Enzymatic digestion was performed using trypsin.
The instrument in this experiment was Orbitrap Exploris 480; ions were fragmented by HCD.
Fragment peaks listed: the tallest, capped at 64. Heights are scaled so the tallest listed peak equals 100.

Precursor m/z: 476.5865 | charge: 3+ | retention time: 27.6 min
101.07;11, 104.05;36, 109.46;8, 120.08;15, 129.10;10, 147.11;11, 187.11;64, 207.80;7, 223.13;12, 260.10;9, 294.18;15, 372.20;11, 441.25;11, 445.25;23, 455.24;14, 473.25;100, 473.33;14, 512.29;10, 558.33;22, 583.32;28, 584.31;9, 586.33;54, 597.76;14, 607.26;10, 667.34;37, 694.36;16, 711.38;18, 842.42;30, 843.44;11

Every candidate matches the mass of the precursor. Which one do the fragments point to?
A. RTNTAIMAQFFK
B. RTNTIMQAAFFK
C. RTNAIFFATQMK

B (RTNTIMQAAFFK).

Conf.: 0.99
Fragment matches:
y1	147.11
y2	294.18
y3	441.25
y4	512.29
y5	583.32
y6	711.38
y7	842.42
b3	372.20
b4	473.25
b5	586.33
y1-H2O	129.10
y6-NH3	694.36
b4-H2O	455.24
a4	445.25
a5	558.33
internal MQ	260.10
immonium Q	101.07
immonium M	104.05
immonium F	120.08